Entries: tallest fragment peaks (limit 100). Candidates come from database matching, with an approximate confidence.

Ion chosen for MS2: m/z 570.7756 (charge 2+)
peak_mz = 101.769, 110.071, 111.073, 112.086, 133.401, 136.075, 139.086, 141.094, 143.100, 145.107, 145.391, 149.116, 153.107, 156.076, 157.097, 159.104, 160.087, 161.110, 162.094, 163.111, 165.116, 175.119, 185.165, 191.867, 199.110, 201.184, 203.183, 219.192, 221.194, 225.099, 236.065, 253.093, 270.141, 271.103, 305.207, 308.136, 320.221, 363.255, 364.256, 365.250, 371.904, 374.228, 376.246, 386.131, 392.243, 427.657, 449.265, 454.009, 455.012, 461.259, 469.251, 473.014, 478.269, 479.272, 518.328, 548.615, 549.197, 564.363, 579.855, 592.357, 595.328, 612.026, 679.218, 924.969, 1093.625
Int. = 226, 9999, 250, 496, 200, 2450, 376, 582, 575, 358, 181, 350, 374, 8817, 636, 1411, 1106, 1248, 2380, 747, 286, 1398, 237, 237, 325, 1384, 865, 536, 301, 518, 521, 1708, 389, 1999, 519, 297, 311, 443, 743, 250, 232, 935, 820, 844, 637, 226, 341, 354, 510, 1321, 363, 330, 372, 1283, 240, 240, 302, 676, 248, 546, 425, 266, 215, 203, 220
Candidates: {"[iTRAQ8plex]-SSLYDDH": "98%"}
Mods: an iTRAQ 8-plex tag on the N-terminus
Molecular formula: C42[13C]7H73N12[15N]O18
Mass error: -3.1 ppm
Share of listed intensity explained: 53%
Order not fixed by the main ion series: none
Peak identities:
110.07 → imm(H)
111.07 → imm(H) 13C
136.08 → imm(Y)
156.08 → y1
253.09 → y2-H2O
271.10 → y2
386.13 → y3
392.24 → b1
461.26 → b2-H2O
479.27 → b2
549.20 → y4
564.36 → a3
592.36 → b3

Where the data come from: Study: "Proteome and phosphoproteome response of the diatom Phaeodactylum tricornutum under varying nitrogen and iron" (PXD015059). The sample derives from Phaeodactylum tricornutum. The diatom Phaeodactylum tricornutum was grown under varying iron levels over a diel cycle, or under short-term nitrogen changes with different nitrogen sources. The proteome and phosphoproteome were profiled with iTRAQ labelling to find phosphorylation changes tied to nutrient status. The protease here was trypsin. MS used: LTQ Orbitrap Velos.